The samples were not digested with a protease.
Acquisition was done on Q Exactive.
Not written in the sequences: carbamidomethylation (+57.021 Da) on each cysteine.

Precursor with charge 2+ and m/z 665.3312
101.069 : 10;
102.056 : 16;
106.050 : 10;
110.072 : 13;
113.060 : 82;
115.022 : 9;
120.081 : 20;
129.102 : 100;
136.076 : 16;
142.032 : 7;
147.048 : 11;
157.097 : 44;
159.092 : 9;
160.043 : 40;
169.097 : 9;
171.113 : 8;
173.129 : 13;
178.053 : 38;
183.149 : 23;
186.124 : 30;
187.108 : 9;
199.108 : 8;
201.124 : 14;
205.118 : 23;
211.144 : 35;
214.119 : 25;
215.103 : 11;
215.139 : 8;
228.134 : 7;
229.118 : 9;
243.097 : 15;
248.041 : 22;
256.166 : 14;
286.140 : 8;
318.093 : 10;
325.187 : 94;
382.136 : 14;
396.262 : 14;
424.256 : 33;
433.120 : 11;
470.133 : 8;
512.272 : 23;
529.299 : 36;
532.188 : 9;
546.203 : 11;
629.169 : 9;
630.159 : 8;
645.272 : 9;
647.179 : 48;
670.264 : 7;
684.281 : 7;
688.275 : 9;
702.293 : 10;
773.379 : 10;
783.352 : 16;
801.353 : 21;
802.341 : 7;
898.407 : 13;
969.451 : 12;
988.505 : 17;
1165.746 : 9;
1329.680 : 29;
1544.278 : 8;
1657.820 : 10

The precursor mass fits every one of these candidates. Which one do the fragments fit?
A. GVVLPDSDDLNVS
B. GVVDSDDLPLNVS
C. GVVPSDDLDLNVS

The answer is B, GVVDSDDLPLNVS.

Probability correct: 99%
Peaks accounted for:
m/z 106.05: y1
m/z 129.10: a2
m/z 157.10: b2
m/z 187.11: y2-H2O
m/z 205.12: y2
m/z 256.17: b3
m/z 318.09: int. DSD
m/z 325.19: int. PLN
m/z 424.26: int. PLNV
m/z 433.12: int. DSDD
m/z 512.27: y5-NH3
m/z 529.30: y5
m/z 670.26: b7-H2O
m/z 688.28: b7
m/z 783.35: b8-H2O
m/z 801.35: b8
m/z 898.41: b9